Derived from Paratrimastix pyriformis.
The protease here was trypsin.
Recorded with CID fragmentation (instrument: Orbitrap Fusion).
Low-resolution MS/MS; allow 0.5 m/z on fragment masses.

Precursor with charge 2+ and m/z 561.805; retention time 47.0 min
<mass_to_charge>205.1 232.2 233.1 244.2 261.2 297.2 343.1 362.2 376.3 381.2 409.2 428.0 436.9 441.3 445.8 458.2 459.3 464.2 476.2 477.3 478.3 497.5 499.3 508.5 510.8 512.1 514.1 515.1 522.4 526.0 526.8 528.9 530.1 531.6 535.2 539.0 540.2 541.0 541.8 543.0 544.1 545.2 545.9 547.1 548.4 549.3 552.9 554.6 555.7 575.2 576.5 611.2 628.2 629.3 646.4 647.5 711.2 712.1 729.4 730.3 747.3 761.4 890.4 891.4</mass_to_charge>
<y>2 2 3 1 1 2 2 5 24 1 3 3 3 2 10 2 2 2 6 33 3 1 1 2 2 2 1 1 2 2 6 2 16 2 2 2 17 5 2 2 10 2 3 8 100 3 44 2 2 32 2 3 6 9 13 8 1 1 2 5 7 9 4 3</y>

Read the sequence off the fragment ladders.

The precursor appears at m/z 561.805 with charge 2+; its neutral mass is 1121.595 Da.

Stepping through the y ions from the C-terminus, beginning from water plus a proton (19.018):
y1 376.3: +357.3 = K(+229.16)
y2 477.3: +101.0 = T
y3 548.4: +71.1 = A
y5 761.4: +213.0 = possibly G + R, or N + V (order not shown)
y6 890.4: +129.0 = E
End of the y ladder to MH+: 232.2 = possibly M + T (order not shown)

b series from the N-terminal end, starting value H+ (1.007):
b2 233.1: +232.1 = possibly M + T (order not shown)
b3 362.2: +129.1 = E
b4 476.2: +114.0 = N
b5 575.2: +99.0 = V
b6 646.4: +71.2 = A
b7 747.3: +100.9 = T
How far from the last b ion to MH+ minus water? 357.3 = K(+229.16)

What the steps support is <232.1>ENVATK[TMT6plex]; they leave the rest open.

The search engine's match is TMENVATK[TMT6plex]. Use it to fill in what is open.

232.1 Da is TM, whose residues add up to 232.088.
Calculated mass 1121.595 Da; observed 1121.595 Da.

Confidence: almost certain
Identified fragments:
mz,ion
376.3,y1+
477.3,y2+
548.4,y3+
761.4,y5+
890.4,y6+
445.8,y6++
233.1,b2+
362.2,b3+
476.2,b4+
575.2,b5+
646.4,b6+
747.3,b7+
458.2,b4-H2O+
628.2,b6-H2O+
729.4,b7-H2O+
730.3,b7-NH3+
629.3,b6-NH3+ or y4-H2O+
552.9,precursor-H2O++
478.3,y2+ 13C
549.3,y3+ 13C
891.4,y6+ 13C